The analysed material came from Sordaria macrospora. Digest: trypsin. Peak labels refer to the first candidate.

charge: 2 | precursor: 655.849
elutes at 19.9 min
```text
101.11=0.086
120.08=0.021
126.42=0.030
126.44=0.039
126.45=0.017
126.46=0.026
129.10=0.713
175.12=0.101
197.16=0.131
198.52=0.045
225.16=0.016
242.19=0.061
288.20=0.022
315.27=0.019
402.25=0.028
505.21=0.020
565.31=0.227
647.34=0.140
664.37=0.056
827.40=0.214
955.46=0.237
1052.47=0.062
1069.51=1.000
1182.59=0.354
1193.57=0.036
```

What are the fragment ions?
ion	m/z
y_1	175.12
y_2	288.20
y_3	402.25
y_4	565.31
y_5	664.37
y_6	827.40
y_7	955.46
y_8	1069.51
y_9	1182.59
b_2	242.19
y_8-NH3	1052.47
b_2-NH3	225.16
a_1	101.11
precursor-NH3++	647.34
int NQM(+31.99)V	505.21

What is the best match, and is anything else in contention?
- KINQM(+31.99)VYNLR	90%

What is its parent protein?
histidine kinase (SMACR_00616, A0A8S8ZHC5), residues 680 to 689.

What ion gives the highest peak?
At m/z 1069.51 the ion is y_8, which denotes the last 8 residues (NQMVYNLR), charge 1+.